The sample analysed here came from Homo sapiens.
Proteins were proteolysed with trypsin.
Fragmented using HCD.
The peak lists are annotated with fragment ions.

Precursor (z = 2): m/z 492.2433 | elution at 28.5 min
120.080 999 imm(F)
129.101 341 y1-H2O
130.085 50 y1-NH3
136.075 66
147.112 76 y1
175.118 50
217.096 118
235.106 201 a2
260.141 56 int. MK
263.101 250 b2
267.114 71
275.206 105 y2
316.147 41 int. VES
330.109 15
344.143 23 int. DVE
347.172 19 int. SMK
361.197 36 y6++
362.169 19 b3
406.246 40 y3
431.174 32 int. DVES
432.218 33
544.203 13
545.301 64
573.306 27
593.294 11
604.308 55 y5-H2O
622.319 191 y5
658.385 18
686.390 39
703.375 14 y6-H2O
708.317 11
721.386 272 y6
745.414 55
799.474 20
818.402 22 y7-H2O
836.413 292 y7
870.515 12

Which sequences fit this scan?
FDVESMKK
Certainty: confident

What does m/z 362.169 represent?
m/z 362.169: b3, the first 3 residues (FDV), charge 1+.